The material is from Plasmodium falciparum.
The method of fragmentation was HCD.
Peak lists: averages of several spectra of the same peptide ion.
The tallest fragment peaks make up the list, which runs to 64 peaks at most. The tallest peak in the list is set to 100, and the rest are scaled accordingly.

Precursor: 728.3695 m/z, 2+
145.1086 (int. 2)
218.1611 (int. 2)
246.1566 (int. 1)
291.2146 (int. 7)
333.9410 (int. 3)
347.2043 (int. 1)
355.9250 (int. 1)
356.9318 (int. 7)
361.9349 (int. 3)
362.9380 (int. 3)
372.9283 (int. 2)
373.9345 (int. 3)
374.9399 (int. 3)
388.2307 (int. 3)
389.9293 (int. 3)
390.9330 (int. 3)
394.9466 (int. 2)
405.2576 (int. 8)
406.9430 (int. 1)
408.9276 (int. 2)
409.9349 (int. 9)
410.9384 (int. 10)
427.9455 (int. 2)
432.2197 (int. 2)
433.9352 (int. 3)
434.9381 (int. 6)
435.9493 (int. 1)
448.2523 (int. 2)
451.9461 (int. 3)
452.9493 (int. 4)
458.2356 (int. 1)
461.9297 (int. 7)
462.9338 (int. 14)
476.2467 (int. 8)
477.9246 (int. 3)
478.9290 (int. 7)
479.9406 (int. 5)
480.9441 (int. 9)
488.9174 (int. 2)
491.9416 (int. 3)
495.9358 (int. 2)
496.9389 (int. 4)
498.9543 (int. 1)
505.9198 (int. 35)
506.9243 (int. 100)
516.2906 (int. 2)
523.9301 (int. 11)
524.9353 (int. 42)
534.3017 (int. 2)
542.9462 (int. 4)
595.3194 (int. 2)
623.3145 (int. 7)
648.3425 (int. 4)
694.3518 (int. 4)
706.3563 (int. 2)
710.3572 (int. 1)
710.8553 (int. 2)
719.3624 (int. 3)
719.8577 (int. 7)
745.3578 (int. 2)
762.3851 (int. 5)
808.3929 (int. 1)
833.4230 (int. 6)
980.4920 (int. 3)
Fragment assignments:
ion	m/z
b3	476.25
y2	405.26
y1	291.21
p-NH3++	719.86
b4	623.31
y6	833.42
y5	762.39
y4	648.34
b5	694.35
p-H2O++	719.36
y7	980.49
y2-NH3	388.23
y3	534.30
y3-H2O	516.29
a4	595.32
a1	218.16
a3	448.25
whole tag	145.11
y5-NH3	745.36
b1	246.16
b3-H2O	458.24
b6	808.39
b2	347.20
Candidate peptides:
#1 (+144.10)-TTEFANNENK(+144.10), 99%
Chemical formula: C56[13C]6H98N16[15N]2O22; Calculated mass: 1454.7245 Da; Explained intensity: 20%; Cleavages seen: 9 of 9; Stretches of unproven order: none